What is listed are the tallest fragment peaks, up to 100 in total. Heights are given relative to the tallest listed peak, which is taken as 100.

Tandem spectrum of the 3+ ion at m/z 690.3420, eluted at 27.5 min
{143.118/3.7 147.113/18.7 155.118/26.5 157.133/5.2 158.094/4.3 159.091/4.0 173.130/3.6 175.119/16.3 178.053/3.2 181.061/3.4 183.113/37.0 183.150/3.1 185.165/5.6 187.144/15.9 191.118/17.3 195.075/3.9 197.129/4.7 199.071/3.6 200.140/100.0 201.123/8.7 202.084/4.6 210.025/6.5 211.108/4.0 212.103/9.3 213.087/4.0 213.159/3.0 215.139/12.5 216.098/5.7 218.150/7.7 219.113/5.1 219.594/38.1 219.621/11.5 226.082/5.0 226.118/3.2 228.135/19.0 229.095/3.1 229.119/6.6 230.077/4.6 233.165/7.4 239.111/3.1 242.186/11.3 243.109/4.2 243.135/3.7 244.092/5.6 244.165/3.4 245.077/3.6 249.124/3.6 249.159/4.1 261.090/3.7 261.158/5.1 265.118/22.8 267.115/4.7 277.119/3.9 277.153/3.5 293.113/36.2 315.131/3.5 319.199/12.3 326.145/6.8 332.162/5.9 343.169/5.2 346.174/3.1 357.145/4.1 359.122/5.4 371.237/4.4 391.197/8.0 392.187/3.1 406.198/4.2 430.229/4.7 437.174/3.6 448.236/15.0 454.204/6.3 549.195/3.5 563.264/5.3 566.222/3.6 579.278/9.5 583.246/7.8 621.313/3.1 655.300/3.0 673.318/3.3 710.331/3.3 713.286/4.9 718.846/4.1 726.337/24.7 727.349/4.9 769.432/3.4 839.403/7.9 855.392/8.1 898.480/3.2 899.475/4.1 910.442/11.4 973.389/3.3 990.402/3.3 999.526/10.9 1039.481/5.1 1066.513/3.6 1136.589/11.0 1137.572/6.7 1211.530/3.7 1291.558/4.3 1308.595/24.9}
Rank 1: NLYELKPNNQEFMETAK [99%]
Formula: C91H141N23O30S
Precursor error: +5.1 ppm
Matched intensity: 35%
Species: Plasmodium falciparum
Stretches of unproven order: N1-L2, E4-L5, N8-Q10
Identified fragments: a2 at 200.14; y11 at 1308.60; y6 at 726.34; b2 at 228.14; y1 at 147.11; y4 at 448.24; y3 at 319.20; y5 at 579.28; y2-NH3 at 201.12; y7 at 855.39; b3 at 391.20; internal PNNQE at 583.25; y2 at 218.15; internal PNN at 326.15; internal PNNQ at 454.20; y4-H2O at 430.23; y11-NH3 at 1291.56; internal LYE at 406.20; y12++ at 718.85; b2-NH3 at 211.11; y10 at 1211.53; y12-NH3++ at 710.33

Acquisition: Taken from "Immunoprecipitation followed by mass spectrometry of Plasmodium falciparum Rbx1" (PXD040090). Sampled organism(s): Plasmodium falciparum 3D7. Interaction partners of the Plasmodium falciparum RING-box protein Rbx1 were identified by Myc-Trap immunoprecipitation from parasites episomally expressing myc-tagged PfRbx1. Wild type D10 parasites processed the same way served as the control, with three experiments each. Sample conditions: genotype: episomal PfRbx1-myc expression; treatment: Myc-Trap immunoprecipitation; extract: anti-Myc immunoprecipitate eluate. The protease used was trypsin. Instrument: Q Exactive HF; fragmentation: HCD.